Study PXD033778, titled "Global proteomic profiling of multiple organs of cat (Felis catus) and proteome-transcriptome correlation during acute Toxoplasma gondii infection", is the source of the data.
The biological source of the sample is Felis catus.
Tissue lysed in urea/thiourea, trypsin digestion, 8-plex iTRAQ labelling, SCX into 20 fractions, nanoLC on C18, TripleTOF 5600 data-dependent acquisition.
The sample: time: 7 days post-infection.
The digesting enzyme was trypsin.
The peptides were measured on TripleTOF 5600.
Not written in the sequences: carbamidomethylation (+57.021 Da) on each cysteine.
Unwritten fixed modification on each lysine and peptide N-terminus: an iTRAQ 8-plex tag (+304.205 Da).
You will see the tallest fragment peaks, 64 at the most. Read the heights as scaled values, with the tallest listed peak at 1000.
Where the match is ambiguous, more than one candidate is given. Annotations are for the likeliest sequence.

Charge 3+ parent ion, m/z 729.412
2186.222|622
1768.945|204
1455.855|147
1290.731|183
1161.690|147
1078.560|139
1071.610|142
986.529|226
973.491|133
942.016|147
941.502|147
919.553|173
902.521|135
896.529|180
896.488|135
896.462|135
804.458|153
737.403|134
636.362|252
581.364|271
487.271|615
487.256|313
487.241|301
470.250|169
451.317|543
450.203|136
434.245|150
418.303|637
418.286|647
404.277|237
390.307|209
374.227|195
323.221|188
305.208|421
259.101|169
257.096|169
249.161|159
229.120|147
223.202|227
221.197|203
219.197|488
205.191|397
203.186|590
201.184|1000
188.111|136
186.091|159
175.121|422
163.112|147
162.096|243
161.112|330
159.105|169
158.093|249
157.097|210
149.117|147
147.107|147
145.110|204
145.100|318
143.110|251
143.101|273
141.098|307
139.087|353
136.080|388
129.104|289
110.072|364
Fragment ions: 175.121 is y1 | 487.256 is y4 | 919.553 is y5 | 1161.690 is y7 | 1290.731 is y8 | 1768.945 is y12 | 418.303 is b1 | 581.364 is b2 | 896.488 is b5 | 158.093 is y1-NH3 | 902.521 is y5-NH3 | 390.307 is a1 | 2186.222 is precursor
Hits:
#1 IYSLDEELKPSQR: 0.99
Modifications: only the fixed ones | Cleavages seen: 7 of 12 | From protein: Anaphylatoxin-like domain-containing protein (A0ABI7X0R5) | Position in protein: 181-193 | Organism: Felis catus | Measured neutral mass: 2185.214 Da | Order taken from the database: S3-D5, E7-L8, P10-Q12